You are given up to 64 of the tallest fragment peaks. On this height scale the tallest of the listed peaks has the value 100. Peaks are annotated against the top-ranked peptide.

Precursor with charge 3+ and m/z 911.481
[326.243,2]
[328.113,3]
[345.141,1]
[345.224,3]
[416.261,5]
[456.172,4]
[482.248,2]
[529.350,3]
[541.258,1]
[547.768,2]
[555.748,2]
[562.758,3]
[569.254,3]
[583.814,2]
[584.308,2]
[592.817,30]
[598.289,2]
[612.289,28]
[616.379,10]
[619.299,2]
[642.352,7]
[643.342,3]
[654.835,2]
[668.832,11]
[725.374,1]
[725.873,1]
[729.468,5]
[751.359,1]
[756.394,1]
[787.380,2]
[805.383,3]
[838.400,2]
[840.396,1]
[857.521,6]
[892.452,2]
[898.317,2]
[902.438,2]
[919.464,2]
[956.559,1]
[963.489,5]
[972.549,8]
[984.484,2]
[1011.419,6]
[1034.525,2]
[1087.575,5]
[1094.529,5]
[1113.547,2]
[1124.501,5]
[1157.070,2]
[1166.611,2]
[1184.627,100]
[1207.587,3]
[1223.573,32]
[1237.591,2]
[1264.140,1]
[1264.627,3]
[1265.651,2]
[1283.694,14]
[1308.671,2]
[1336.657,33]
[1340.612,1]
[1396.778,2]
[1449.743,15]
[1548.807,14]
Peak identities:
y3 +IGR: 345.22
y4 +A: 416.26
y5 +L: 529.35
y6 +S: 616.38
y7 +L: 729.47
y8 +Q: 857.52
y9 +D: 972.55
y10 +D: 1087.58
y11 +P: 1184.63
y11++: 592.82
y12 +V: 1283.69
y12++: 642.35
y13 +I: 1396.78
b3 +VII: 326.24
b8: 892.45
b9 +A: 963.49
b9++: 482.25
b10 +M: 1094.53
b10++: 547.77
b11 +E: 1223.57
b11++: 612.29
b12 +L: 1336.66
b12++: 668.83
b13 +I: 1449.74
b13++: 725.37
b14 +V: 1548.81
y11-H2O: 1166.61
y11-H2O++: 583.81
y11-NH3++: 584.31
y24-NH3++: 1308.67
PDD internal: 328.11
PDDQ internal: 456.17
PDDQL internal: 569.25
b13++ isotope: 725.87
Possible sequences: {"VIIDEANHAMELIVPDDQLSLAIGR": 0.99}
Mods: none; Molecular formula: C119H198N32O39S; Calculated monoisotopic mass: 2731.4215 Da; Bond coverage: 16 of 24; Protein's organism: Myxococcus xanthus; Stretches of unproven order: V1-I3, D4-H8, I23-R25

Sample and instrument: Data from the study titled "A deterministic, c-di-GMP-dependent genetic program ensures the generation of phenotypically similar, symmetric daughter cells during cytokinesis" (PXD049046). The sample is from Myxococcus xanthus. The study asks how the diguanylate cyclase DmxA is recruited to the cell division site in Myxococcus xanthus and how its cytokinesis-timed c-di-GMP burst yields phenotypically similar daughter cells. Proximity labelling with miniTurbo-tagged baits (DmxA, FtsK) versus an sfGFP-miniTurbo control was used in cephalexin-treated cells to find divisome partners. Conditions of this sample: material: cells; treatment: biotin 100 µM and cephalexin 35 µg/ml; time: 4 h; medium: 1% CTT liquid medium; extract: streptavidin enrichment of biotinylated proteins, on-bead tryptic digest. The digest was prepared with trypsin. The peptide ions were fragmented by HCD; the mass spectrometer was Orbitrap Exploris 480.